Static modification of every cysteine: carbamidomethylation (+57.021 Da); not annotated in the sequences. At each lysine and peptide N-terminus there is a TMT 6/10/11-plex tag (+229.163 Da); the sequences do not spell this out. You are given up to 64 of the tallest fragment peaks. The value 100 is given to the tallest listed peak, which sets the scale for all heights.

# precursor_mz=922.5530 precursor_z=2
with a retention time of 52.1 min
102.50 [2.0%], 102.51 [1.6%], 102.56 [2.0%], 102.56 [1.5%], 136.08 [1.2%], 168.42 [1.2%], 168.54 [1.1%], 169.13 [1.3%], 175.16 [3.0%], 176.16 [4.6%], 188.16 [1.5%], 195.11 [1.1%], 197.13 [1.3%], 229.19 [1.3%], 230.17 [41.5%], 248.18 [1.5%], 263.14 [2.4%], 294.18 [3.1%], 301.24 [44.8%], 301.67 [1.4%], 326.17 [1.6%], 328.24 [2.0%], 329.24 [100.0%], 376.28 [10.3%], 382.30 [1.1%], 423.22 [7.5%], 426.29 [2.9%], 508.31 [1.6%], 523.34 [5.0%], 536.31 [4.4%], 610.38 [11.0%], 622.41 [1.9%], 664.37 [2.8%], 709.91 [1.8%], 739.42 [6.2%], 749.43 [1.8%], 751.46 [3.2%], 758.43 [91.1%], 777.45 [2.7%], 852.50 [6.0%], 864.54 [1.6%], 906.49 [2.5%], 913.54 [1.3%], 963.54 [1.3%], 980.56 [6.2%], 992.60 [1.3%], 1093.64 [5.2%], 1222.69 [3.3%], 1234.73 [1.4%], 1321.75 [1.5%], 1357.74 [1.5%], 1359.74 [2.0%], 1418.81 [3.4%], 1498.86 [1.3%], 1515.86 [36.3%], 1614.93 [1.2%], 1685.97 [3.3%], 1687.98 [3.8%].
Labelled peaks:
y1 376.28
y3 610.38
y4 739.42
y5 852.50
y6 980.56
y7 1093.64
y8 1222.69
y10 1418.81
y10 2+ 709.91
y11 1515.86
y11 2+ 758.43
b1 329.24
b2 426.29
b3 523.34
b4 622.41
b5 751.46
b6 864.54
b7 992.60
b9 1234.73
b10 1321.75
y6-NH3 963.54
y11-H2O 2+ 749.43
a1 301.24
parent-H2O 2+ 913.54
PV-CO internal 169.13
PP internal 195.11
PV internal 197.13
PPV internal 294.18
PVE internal 326.17
PPVE internal 423.22
PPVEI internal 536.31
PPVEIQ internal 664.37
intact tag 230.17
Interpretation: VPPVEIQLESFK [firm]
Molecular formula: C81[13C]8H144N16[15N]2O23; Matched intensity: 89%; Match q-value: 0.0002; Observed mass: 1843.091 Da

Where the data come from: Source organism: Oceanidesulfovibrio marinus. Conditions of this sample: run type: fraction series; strain: CS1; material: cells. Digest: trypsin. Instrument: Q Exactive Plus, HCD.